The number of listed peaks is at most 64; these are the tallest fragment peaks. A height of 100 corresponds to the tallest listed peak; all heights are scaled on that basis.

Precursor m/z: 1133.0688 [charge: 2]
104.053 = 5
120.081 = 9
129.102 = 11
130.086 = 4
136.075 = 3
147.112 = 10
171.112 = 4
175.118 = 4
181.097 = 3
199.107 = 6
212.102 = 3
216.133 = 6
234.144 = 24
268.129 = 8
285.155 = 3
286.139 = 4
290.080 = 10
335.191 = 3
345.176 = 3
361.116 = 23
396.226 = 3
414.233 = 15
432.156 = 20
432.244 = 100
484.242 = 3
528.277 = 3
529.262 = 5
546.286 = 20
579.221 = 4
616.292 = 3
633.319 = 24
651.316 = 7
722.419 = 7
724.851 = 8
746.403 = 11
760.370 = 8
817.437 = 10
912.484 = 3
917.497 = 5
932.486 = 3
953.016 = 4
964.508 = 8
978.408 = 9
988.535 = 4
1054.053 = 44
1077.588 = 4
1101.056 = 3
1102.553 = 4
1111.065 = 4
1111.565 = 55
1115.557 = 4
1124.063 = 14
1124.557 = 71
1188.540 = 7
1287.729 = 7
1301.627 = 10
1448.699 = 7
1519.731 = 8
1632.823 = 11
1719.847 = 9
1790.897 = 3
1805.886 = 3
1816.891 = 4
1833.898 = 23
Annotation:
mz,ion
147.11,y(1)
234.14,y(2)
335.19,y(3)
432.24,y(4)
546.29,y(5)
633.32,y(6)
746.40,y(7)
817.44,y(8)
964.51,y(9)
1077.59,y(10)
1287.73,y(12)
722.42,y(13)++
917.50,y(16)++
953.02,y(17)++
988.54,y(18)++
1054.05,y(19)++
290.08,b(2)
361.12,b(3)
432.16,b(4)
579.22,b(5)
978.41,b(8)
1188.54,b(10)
1301.63,b(11)
651.32,b(11)++
1448.70,b(12)
724.85,b(12)++
1519.73,b(13)
760.37,b(13)++
1632.82,b(14)
1719.85,b(15)
1833.90,b(16)
129.10,y(1)-H2O
130.09,y(1)-NH3
216.13,y(2)-H2O
414.23,y(4)-H2O
528.28,y(5)-H2O
529.26,y(5)-NH3
616.29,y(6)-NH3
1805.89,a(16)
1124.06,parent-H2O++
1124.56,parent-NH3++
171.11,PT-CO internal
181.10,PT-H2O internal
199.11,PT internal
212.10,NP internal
268.13,PTS-H2O internal
286.14,PTS internal
104.05,immonium M
120.08,immonium F
Peptide: (carb)-DMAAFNERPIIFALSNPTSK
Estimated probability: 0.99
Monoisotopic mass: 2264.1260 Da | Precursor error: -1.3 ppm | Matched intensity: 86% | Measured neutral mass: 2264.123 Da | Order not shown by the fragments: N6-E7, P9-I10

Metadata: Derived from Homo sapiens. The sample: material: cell line; strain: 59M. Enzyme used for proteolysis: trypsin. Ions fragmented via HCD.